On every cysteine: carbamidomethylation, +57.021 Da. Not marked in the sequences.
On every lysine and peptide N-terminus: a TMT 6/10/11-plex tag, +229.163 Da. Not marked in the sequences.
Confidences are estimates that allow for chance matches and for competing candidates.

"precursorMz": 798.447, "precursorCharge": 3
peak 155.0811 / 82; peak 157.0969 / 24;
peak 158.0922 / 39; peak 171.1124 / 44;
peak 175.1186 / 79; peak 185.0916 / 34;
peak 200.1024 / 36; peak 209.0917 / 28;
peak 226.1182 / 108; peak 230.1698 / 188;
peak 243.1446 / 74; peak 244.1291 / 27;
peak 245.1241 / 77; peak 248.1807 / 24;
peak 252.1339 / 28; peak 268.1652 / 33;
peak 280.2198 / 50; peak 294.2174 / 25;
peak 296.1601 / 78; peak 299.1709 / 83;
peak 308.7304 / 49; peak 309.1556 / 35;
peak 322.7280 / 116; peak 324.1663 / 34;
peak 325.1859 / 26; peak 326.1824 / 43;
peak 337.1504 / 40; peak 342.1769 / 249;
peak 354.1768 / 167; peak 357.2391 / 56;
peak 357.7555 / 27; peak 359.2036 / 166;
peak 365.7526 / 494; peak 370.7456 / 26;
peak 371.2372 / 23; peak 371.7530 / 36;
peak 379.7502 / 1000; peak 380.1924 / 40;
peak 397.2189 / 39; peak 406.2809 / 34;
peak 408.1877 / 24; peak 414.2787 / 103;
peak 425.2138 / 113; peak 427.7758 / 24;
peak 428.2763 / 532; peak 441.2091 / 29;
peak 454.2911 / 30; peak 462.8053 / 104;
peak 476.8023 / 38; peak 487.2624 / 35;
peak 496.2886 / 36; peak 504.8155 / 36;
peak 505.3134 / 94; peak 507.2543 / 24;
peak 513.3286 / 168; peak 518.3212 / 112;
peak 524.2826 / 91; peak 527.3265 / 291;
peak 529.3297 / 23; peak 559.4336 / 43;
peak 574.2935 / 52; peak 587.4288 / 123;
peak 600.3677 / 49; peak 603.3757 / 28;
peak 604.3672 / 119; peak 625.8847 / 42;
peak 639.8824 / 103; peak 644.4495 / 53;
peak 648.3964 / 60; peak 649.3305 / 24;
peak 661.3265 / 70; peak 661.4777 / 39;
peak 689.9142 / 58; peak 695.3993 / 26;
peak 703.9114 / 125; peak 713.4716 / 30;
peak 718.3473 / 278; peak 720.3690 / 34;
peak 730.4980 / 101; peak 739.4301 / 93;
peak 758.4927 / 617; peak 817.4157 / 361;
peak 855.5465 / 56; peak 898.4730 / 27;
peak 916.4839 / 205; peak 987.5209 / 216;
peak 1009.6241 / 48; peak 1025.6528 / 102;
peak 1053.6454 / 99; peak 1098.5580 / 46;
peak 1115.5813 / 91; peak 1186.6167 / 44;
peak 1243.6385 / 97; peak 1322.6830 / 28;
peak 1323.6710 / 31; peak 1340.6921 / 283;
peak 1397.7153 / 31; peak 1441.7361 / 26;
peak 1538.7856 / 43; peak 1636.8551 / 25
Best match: KGNPPTPGAQAVVGSSQPSR
How sure: near certain
Share of listed intensity explained: 76%; Backbone bonds with an ion: 18 of 19; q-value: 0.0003; Protein match: RING-type E3 ubiquitin transferase (Zfp598, D3ZR64); Position in protein: 507-526; Observed mass: 2392.319 Da; Stretches of unproven order: P18-S19
What each peak is: y1 +R = 175.1186 | y3 +PS = 359.2036 | y4 +Q = 487.2624 | y5 +S = 574.2935 | y6 +S = 661.3265 | y7 +G = 718.3473 | y8 +V = 817.4157 | y9 +V = 916.4839 | y10 +A = 987.5209 | y11 +Q = 1115.5813 | y12 +A = 1186.6167 | y13 +G = 1243.6385 | y14 +P = 1340.6921 | y15 +T = 1441.7361 | y16 +P = 1538.7856 | b1 +K = 587.4288 | b1++ = 294.2174 | b2 +G = 644.4495 | b2++ = 322.7280 | b3 +N = 758.4927 | b3++ = 379.7502 | b4 +P = 855.5465 | b4++ = 428.2763 | b5++ +P = 476.8023 | b6 +T = 1053.6454 | b6++ = 527.3265 | b8++ +PG = 604.3672 | b9++ +A = 639.8824 | b10++ +Q = 703.9114 | b11++ +A = 739.4301 | y1-NH3 = 158.0922 | y2-NH3 = 245.1241 | y3-NH3 = 342.1769 | y9-H2O = 898.4730 | y11-NH3 = 1098.5580 | y14-H2O = 1322.6830 | y14-NH3 = 1323.6710 | b3-H2O++ = 370.7456 | b3-NH3++ = 371.2372 | b6-H2O++ = 518.3212 | b10-NH3++ = 695.3993 | a1 = 559.4336 | a3 = 730.4980 | a6 = 1025.6528 | int PG = 155.0811 | int VG = 157.0969 | int AV = 171.1124 | int PS = 185.0916 | int AQ = 200.1024 | int QP = 226.1182 | int VGS = 244.1291 | int PPT = 296.1601 | int QAV = 299.1709 | int NPP = 309.1556 | int PGAQ = 354.1768 | int PGAQA = 425.2138 | int PGAQAV = 524.2826 | tag ion = 230.1698

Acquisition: The sample material stems from Rattus norvegicus. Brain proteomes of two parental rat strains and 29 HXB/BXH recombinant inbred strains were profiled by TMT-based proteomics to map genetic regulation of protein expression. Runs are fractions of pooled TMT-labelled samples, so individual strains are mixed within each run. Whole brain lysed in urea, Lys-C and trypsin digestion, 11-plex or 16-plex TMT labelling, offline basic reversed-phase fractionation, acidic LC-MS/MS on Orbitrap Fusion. The sample: material: whole brain. Enzyme: trypsin. Instrument: Orbitrap Fusion; fragmentation: HCD.